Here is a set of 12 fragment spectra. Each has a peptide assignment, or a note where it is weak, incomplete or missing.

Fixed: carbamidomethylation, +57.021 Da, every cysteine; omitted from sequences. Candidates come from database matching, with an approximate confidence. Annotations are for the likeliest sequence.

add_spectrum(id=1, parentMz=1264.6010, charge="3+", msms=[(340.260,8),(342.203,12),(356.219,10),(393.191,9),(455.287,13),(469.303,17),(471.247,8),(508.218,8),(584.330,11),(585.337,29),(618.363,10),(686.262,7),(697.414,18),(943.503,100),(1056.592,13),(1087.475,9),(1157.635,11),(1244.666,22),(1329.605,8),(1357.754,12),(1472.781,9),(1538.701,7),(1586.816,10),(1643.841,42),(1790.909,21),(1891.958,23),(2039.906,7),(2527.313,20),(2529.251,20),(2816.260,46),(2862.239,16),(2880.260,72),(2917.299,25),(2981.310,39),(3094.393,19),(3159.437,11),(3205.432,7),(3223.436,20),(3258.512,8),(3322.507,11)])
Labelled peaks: 393.191 (y3 +AM[+15.9949]R) | 508.218 (y4 +D) | 1087.475 (y9) | 1329.605 (y11 +EL) | 2880.260 (y26) | 2981.310 (y27 +T) | 3094.393 (y28 +I) | 3223.436 (y29 +E) | 3322.507 (y30 +V) | 340.260 (b3 +IIL) | 469.303 (b4 +E) | 697.414 (b6 +VE) | 2816.260 (y26-64) | 2862.239 (y26-18) | 2917.299 (y27-64) | 1538.701 (y28-18(2+)) | 3159.437 (y29-64) | 3205.432 (y29-18) | 3258.512 (y30-64) | 342.203 (internal-LEV) | 356.219 (internal-ILE) | 455.287 (internal-ILEV) | 471.247 (internal-LEVE)
Sequence: IILEVEITPTGGEEDGVTHEINDELYTTVDDAM[+15.9949]R as its M+1 isotope
How sure: strong

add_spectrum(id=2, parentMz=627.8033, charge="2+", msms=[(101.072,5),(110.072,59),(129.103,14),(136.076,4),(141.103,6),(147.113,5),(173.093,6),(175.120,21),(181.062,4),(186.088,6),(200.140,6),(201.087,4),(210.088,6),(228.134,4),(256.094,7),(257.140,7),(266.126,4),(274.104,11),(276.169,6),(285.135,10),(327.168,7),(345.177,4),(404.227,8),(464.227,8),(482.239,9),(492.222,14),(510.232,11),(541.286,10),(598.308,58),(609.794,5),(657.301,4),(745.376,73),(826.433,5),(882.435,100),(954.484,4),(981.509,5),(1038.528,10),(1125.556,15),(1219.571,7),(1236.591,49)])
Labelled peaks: 175.120 (y1 +R) | 276.169 (y2 +T) | 404.227 (y3 +Q) | 541.286 (y4 +H) | 598.308 (y5 +G) | 745.376 (y6 +F) | 882.435 (y7 +H) | 981.509 (y8 +V) | 1038.528 (y9 +G) | 1125.556 (y10 +S) | 274.104 (b3 +ESG) | 510.232 (b5 +VH) | 657.301 (b6 +F) | 256.094 (b3-18) | 492.222 (b5-18) | 482.239 (a5) | 257.140 (internal-HF-28) | 266.126 (internal-HQ) | 285.135 (internal-HF) | 101.072 (immonium Q) | 110.072 (immonium H)
Sequence: ESGVHFGHQTR
How sure: very strong

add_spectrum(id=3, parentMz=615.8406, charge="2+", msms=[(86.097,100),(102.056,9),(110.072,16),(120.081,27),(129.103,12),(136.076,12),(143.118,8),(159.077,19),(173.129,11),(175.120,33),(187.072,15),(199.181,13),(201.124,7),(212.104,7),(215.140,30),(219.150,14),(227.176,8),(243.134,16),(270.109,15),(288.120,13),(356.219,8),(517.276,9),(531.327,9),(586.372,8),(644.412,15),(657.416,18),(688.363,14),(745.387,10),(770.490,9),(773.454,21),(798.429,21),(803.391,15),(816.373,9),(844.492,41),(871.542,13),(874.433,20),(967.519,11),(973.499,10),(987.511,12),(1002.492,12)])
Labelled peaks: 175.120 (y1 +R) | 586.372 (y5) | 657.416 (y6 +A) | 770.490 (y7 +L) | 871.542 (y8 +T) | 159.077 (b2 +GT) | 212.104 (b3-18) | 86.097 (immonium L/I) | 102.056 (immonium E)
Sequence: GTAETLAAQLVR as its M+1 isotope
How sure: strong

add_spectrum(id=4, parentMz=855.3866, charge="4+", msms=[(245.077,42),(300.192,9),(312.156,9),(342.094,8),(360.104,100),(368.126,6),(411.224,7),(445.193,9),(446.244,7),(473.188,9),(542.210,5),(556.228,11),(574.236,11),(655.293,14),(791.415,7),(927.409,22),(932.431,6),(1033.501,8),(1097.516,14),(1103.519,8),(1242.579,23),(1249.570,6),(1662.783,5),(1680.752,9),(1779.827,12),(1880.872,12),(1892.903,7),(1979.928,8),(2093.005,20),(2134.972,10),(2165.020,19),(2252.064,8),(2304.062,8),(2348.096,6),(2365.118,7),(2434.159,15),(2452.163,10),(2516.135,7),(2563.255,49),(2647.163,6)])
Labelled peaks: 2516.135 (y23) | 2647.163 (y24 +M) | 245.077 (b2 +DE) | 360.104 (b3 +D) | 473.188 (b4 +I) | 574.236 (b5 +T) | 1249.570 (y23-18(2+)) | 342.094 (b3-18) | 556.228 (b5-18) | 655.293 (b6-18) | 445.193 (a4) | 300.192 (internal-TVV)
Sequence: DEDITVVMGVNQDKYDAANHHVISNASCTTN
How sure: weak

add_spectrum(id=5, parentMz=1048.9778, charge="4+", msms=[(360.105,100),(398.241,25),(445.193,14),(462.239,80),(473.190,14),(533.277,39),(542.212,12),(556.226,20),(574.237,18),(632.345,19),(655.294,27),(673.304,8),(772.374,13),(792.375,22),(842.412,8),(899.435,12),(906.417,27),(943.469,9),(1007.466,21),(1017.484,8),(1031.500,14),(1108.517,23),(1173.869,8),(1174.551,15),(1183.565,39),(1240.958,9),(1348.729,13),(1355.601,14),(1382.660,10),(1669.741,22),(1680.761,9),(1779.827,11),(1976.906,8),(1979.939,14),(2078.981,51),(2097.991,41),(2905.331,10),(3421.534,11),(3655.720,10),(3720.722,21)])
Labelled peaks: 462.239 (y4) | 533.277 (y5 +A) | 632.345 (y6 +V) | 792.375 (y7 +C) | 906.417 (y8 +N) | 1007.466 (y9 +T) | 1108.517 (y10 +T) | 1976.906 (y18) | 1173.869 (y32(3+)) | 360.105 (b3 +DED) | 473.190 (b4 +I) | 574.237 (b5 +T) | 673.304 (b6 +V) | 772.374 (b7 +V) | 398.241 (y4-64) | 943.469 (y9-64) | 3655.720 (y34-64) | 556.226 (b5-18) | 655.294 (b6-18) | 445.193 (a4)
Sequence: DEDITVVMGVNQDKYDAANHHVISNASCTTNCVAPM[+15.9949]AK as its M+1 isotope
How sure: strong

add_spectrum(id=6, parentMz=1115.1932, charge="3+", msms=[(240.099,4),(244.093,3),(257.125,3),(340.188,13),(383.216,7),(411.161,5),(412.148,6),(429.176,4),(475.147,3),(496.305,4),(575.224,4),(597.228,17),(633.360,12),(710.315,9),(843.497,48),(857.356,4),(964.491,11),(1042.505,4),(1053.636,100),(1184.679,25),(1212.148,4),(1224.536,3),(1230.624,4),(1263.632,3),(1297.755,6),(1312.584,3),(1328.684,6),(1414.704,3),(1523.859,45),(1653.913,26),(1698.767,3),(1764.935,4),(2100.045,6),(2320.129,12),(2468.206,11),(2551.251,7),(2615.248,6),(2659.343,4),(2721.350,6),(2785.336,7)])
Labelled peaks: 383.216 (y3 +AHR) | 496.305 (y4 +L) | 633.360 (y5 +H) | 843.497 (y7 +PI) | 1053.636 (y9 +PL) | 1184.679 (y10 +M) | 1297.755 (y11 +L) | 1523.859 (y13 +PE) | 2100.045 (y18) | 2320.129 (y20 +GY) | 257.125 (b3 +QGA) | 429.176 (b5 +GD) | 240.099 (b3-17) | 411.161 (b5-18) | 412.148 (b5-17) | 597.228 (b7-17) | 710.315 (b8-17) | 857.356 (b9-17) | 244.093 (internal-DQ) | 340.188 (internal-PEL)
Sequence: QGAGDQGLM[+15.9949]FGYACDETPELMPLPIHLAHR as its M+3 isotope
How sure: strong

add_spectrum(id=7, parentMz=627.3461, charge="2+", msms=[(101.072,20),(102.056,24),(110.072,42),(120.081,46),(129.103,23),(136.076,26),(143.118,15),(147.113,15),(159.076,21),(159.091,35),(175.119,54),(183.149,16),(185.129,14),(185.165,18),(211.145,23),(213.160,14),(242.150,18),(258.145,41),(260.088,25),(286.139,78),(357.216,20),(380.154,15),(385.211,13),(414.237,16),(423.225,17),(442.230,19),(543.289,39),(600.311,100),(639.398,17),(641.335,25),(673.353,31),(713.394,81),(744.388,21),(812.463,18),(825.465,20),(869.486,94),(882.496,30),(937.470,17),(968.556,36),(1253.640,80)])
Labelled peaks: 147.113 (y1 +K) | 543.289 (y6) | 600.311 (y7 +G) | 713.394 (y8 +I) | 812.463 (y9 +V) | 869.486 (y10 +G) | 968.556 (y11 +V) | 286.139 (b3 +N[+0.9840]GI) | 385.211 (b4 +V) | 442.230 (b5 +G) | 129.103 (y1-18) | 258.145 (a3) | 357.216 (a4) | 414.237 (a5) | 185.165 (internal-IV-28) | 213.160 (internal-IV)
Sequence: N[+0.9840]GIVGVIGPNGAGK
How sure: strong

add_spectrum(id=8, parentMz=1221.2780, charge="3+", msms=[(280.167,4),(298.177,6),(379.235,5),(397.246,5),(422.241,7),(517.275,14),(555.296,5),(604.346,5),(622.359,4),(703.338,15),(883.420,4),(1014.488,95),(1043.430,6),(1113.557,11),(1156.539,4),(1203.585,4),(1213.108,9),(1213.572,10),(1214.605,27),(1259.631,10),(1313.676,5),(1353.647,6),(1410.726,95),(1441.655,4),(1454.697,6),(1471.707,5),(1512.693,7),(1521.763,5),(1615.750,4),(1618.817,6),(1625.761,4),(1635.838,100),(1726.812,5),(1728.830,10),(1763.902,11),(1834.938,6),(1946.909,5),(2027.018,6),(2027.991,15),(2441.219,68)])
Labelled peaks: 517.275 (y5) | 703.338 (y7 +AD) | 1014.488 (y10 +PVD) | 1113.557 (y11 +V) | 1214.605 (y12 +T) | 1313.676 (y13 +V) | 1410.726 (y14 +P) | 1635.838 (y16 +PQ) | 1763.902 (y18 +GA) | 1834.938 (y19 +A) | 1259.631 (b12) | 1471.707 (b14 +PD) | 1728.830 (b16 +WA) | 1521.763 (y15-17) | 1618.817 (y16-17) | 555.296 (b5-18) | 1454.697 (b14-17) | 280.167 (internal-PVT-18) | 298.177 (internal-PVT) | 397.246 (internal-PVTV) | 422.241 (internal-PQPV) | 622.359 (internal-PQPVTV)
Sequence: IVCTVTGN[+0.9840]GLKDPDWAVAGAPQPVTVPVDADAAAER
How sure: moderate

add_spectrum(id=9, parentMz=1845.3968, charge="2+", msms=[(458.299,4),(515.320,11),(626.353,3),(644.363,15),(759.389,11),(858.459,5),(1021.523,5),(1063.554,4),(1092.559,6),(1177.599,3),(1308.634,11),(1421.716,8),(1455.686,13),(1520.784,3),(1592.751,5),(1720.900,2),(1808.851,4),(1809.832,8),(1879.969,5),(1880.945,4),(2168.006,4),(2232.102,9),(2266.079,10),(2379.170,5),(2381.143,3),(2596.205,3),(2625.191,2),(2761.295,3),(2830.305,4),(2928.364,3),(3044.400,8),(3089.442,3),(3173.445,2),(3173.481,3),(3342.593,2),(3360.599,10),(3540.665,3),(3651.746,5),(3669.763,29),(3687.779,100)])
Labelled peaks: 458.299 (y4) | 515.320 (y5 +G) | 644.363 (y6 +E) | 759.389 (y7 +D) | 858.459 (y8 +V) | 1021.523 (y9 +Y) | 1092.559 (y10 +A) | 1308.634 (y12 +SE) | 1421.716 (y13 +I) | 1520.784 (y14 +V) | 1720.900 (y16 +SL) | 2232.102 (y21) | 2761.295 (y25) | 1063.554 (b11) | 1177.599 (b12 +N) | 1455.686 (b14 +YD) | 1592.751 (b15 +H) | 2266.079 (b22) | 2379.170 (b23 +I) | 3540.665 (b34) | 626.353 (y6-18) | 3342.593 (y32-17)
Sequence: VLDSAIANAAHNYDHTDASSLVISEAYVDEGPTLK as its M+3 isotope
How sure: very strong

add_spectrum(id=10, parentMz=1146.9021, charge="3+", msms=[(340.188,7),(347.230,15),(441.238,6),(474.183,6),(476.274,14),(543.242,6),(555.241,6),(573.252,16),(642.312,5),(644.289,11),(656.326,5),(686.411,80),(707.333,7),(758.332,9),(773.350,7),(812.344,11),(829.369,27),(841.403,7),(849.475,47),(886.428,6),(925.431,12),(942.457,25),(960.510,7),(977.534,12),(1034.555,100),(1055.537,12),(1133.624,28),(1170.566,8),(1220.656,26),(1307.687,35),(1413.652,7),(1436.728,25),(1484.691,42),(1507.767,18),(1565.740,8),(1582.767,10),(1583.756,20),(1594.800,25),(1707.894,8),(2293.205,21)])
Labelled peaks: 347.230 (y3 +TVK) | 476.274 (y4 +E) | 686.411 (y6 +PI) | 849.475 (y7 +Y) | 977.534 (y8 +Q) | 1034.555 (y9 +G) | 1133.624 (y10 +V) | 1220.656 (y11 +S) | 1307.687 (y12 +S) | 1436.728 (y13 +E) | 1507.767 (y14 +A) | 1594.800 (y15 +S) | 1707.894 (y16 +L) | 474.183 (b5) | 573.252 (b6 +V) | 644.289 (b7 +A) | 758.332 (b8 +N) | 829.369 (b9 +A) | 942.457 (b10 +I) | 1055.537 (b11 +L) | 1170.566 (b12 +D) | 1413.652 (b15 +GAD) | 1484.691 (b16 +A) | 1583.756 (b17 +V) | 960.510 (y8-17) | 555.241 (b6-18) | 812.344 (b9-17) | 925.431 (b10-17) | 1565.740 (b17-18) | 340.188 (internal-PIE) | 441.238 (internal-PIET)
Sequence: AEASDVANAILDGADAVM[+15.9949]LSAESSVGQYPIETVK as its M+1 isotope
How sure: very strong

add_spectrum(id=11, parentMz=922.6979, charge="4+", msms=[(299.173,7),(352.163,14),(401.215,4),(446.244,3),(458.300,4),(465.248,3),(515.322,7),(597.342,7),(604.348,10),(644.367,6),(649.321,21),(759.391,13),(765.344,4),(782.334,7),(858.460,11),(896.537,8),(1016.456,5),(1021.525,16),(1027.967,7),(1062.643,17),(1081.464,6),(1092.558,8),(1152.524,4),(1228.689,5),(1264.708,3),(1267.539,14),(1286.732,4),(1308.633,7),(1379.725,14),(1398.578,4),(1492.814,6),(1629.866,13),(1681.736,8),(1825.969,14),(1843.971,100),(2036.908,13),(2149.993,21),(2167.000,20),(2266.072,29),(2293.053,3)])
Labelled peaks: 458.300 (y4) | 515.322 (y5 +G) | 644.367 (y6 +E) | 759.391 (y7 +D) | 858.460 (y8 +V) | 1021.525 (y9 +Y) | 1092.558 (y10 +A) | 1308.633 (y12 +SE) | 1027.967 (b20(2+)) | 2036.908 (b20-18) | 2149.993 (b21-18)
Sequence: VLDSAIAN[+0.9840]AAHNYDHTDASSLVISEAYVDEGPTLK
How sure: very weak
Runners-up: VLDSAIANAAHN[+0.9840]YDHTDASSLVISEAYVDEGPTLK (very weak)
Too few site-determining ions to place the modification firmly.

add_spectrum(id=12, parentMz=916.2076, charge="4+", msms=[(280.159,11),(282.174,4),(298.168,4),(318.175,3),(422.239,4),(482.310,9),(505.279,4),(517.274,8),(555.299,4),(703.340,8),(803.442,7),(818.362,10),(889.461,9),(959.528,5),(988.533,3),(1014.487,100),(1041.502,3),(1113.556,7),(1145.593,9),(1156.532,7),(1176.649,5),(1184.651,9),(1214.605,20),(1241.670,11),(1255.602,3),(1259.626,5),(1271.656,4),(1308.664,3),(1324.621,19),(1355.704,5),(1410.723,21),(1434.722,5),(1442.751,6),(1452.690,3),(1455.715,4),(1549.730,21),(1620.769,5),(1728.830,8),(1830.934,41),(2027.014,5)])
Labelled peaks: 517.274 (y5) | 703.340 (y7 +AD) | 818.362 (y8 +D) | 1014.487 (y10 +PV) | 1113.556 (y11 +V) | 1214.605 (y12 +T) | 1410.723 (y14 +PV) | 1259.626 (b12) | 1728.830 (b16) | 555.299 (b5-18) | 422.239 (internal-PQPV)
Sequence: IVCTVTGN[+0.9840]GLKDPDWAVAGAPQPVTVPVDADAAAER
How sure: moderate

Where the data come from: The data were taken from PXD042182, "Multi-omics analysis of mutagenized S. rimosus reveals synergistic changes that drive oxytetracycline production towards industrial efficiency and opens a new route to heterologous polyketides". Sample origin: Streptomyces rimosus subsp. rimosus. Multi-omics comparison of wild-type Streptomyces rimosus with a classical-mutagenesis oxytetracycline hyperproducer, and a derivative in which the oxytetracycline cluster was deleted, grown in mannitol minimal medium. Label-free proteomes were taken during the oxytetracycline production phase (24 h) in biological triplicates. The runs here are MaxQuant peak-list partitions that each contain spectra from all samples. The protein sample was treated with trypsin for digestion. Analysis was carried out on Q Exactive HF. Multiply charged fragments may be listed at their singly charged m/z, since the data were charge-deconvoluted.